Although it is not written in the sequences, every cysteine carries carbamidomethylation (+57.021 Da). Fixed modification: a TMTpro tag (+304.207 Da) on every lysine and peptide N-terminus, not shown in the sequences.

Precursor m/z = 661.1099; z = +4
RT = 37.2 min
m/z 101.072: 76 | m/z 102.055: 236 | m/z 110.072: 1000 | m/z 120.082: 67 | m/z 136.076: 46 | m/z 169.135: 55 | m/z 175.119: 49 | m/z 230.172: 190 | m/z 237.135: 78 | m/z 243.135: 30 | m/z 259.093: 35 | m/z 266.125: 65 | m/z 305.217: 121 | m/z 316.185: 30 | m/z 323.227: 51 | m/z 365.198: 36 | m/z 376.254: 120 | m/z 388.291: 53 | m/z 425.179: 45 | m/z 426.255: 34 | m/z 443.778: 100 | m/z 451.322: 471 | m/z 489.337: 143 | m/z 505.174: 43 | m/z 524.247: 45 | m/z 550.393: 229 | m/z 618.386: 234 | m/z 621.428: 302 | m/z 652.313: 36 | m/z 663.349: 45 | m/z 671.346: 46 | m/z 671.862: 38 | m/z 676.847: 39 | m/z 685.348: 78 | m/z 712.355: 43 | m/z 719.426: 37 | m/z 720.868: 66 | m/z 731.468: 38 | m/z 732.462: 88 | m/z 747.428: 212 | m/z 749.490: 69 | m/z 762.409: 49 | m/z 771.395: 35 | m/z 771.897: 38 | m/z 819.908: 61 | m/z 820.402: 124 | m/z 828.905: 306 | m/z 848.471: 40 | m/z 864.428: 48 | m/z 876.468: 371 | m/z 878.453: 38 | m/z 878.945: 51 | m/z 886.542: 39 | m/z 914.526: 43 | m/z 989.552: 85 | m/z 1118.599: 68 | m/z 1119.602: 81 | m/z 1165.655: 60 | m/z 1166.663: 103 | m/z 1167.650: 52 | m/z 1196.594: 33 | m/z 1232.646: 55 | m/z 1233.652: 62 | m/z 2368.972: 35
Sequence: ALEEEIENHATDVHQAVK (prob. 0.99)
Modified residues: only the fixed ones | Precursor error: +3.8 ppm | Matched intensity: 80% | Bonds covered: 17 of 17 | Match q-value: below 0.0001 | Protein match: Microtubule-actin cross-linking factor 1, isoforms 6/7 (Macf1, Q69ZZ9) | Measured neutral mass: 2640.410 Da | Residues the ladder does not order: none
Interpreted peaks: 101.07 is immonium Q | 102.06 is immonium E | 110.07 is immonium H | 237.14 is internal VH | 243.14 is internal LE | 259.09 is internal EE | 266.13 is internal HQ | 305.22 is whole tag | 376.25 is b1 | 425.18 is internal HATD | 443.78 is y5^2 | 451.32 is y1 | 489.34 is b2 | 550.39 is y2 | 618.39 is b3 | 621.43 is y3 | 676.85 is b9-17^2 | 685.35 is b9^2 | 712.36 is b10-17^2 | 719.43 is a4 | 720.87 is b10^2 | 732.46 is y4-17 | 747.43 is b4 | 749.49 is y4 | 762.41 is y11^2 | 771.40 is b11^2 | 771.90 is b11^2 M+1 | 819.91 is b12-18^2 | 820.40 is b12-17^2 | 828.91 is b12^2 | 848.47 is a5 | 876.47 is b5 | 878.45 is b13^2 | 886.54 is y5 | 989.55 is b6 | 1118.60 is b7 | 1119.60 is b7 M+1 | 1232.65 is b8 | 1233.65 is b8 M+1

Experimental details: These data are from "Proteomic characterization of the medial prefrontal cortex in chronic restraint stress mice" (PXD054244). Taxon: Mus musculus. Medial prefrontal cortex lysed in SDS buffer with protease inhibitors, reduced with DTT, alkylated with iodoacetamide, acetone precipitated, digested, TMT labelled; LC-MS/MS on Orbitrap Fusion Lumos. Sample details: material: medial prefrontal cortex. enzyme=trypsin. Measured on Orbitrap Fusion Lumos.